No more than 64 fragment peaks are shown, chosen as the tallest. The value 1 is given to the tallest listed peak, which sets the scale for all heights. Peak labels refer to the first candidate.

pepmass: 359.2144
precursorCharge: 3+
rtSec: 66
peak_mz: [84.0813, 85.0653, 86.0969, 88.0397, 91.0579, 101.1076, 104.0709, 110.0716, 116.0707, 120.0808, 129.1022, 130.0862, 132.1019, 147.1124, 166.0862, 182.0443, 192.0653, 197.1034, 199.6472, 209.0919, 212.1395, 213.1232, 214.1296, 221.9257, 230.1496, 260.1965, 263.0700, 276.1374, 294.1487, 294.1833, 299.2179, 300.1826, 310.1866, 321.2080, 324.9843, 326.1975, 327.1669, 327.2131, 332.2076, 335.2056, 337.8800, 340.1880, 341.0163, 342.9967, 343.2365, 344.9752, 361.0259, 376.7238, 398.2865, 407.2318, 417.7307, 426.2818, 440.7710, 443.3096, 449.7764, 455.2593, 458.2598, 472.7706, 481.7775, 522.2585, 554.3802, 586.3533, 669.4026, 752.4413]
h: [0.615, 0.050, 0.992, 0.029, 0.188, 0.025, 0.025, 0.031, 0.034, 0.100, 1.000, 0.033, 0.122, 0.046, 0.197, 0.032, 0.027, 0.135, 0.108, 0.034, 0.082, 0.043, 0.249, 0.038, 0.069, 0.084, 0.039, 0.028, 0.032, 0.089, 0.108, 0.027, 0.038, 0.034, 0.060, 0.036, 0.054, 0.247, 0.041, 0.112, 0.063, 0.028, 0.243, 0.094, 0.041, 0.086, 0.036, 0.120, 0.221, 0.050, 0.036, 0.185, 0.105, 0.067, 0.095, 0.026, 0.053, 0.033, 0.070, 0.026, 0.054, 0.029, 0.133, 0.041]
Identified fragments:
imm(K-17) 84.0813
imm(L/I) 86.0969
imm(D) 88.0397
imm(K) 101.1076
y1 132.1019
b2-17 197.1034
b2 214.1296
y2 260.1965
a3 299.2179
b3-17 310.1866
b6-18^2 326.1975
b3 327.2131
b6^2 335.2056
p-64^3 337.8800
y3-64 343.2365
a4 398.2865
y3 407.2318
b4 426.2818
y4-64 458.2598
b8^2 472.7706
y4 522.2585
b5 554.3802
y5-64 586.3533
b6 669.4026
b7-64 752.4413
First choice: GRLVKDM[Oxidation]KI [firm, 99%]
Elemental formula: C46H86N14O13S
Calculated monoisotopic mass: 1074.6220 Da
Precursor mass error: -0.5 ppm
Intensity explained: 51%
Bond coverage: 7 of 8
Taxon: Homo sapiens
Precursor neutral mass: 1074.621 Da

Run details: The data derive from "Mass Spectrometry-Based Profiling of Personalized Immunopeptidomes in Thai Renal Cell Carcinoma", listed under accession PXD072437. The sample comes from Homo sapiens. Immunopeptidomes of renal cell carcinoma tumours from 13 patients were profiled to find tumour-specific HLA class I ligands and neoantigens. Patient exome sequencing gave personalised protein databases. Peptides were identified by database search and de novo sequencing, and each tumour's peptides were fractionated and run as a fraction series. Tissue pulverised and lysed; HLA class I complexes immunopurified with W6/32 antibody on Protein G; peptides eluted in 10% acetic acid; offline RP-HPLC into 11 pooled fractions; nano LC-MS/MS on Q Exactive, label-free. Experimental condition: material: kidney tumour tissue; clinical group: renal cell carcinoma; extract: HLA class I immunopeptides (W6/32 immunoprecipitation); fraction: 2. Digestion enzyme: none used. Which instrument? Q Exactive HF.